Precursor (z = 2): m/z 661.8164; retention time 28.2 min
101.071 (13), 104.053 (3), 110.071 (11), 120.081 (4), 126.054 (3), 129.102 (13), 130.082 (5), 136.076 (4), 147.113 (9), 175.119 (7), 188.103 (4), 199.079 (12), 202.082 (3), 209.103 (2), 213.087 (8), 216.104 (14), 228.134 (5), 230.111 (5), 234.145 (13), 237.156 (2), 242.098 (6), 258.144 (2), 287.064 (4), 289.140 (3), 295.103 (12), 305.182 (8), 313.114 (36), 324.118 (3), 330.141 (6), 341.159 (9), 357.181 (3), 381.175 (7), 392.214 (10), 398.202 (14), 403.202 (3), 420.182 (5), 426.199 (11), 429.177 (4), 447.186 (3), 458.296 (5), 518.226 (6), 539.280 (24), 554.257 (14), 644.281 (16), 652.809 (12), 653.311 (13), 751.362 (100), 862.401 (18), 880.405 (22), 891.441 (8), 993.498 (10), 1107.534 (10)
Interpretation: QSNLEPDFSASK, probability 0.99
Precursor mass error: +2.4 ppm; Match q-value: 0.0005; Protein match: Vitellogenin (EOD39_12989, A0A662YPP2); Neutral mass: 1321.618 Da; Cleavage: one end was not made by the enzyme; Stretches of unproven order: Q1-S2, P6-D7
Fragment ions: 101.071 a1, 120.081 imm. F, 129.102 y1-H2O, 147.113 y1, 188.103 a2, 202.082 internal SN, 213.087 internal PD, 228.134 internal NL, 234.145 y2, 305.182 y3, 313.114 b3-NH3, 330.141 b3, 392.214 y4, 426.199 b4-NH3, 447.186 internal PDFS, 518.226 internal PDFSA, 539.280 y5, 554.257 b5-H2O, 652.809 parent-H2O^2, 653.311 parent-H2O^2 13C, 751.362 y7, 862.401 y8-H2O, 880.405 y8, 993.498 y9, 1107.534 y10

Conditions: Species of origin: Acipenser baerii. Protease: trypsin. Acquired on Orbitrap Exploris 480.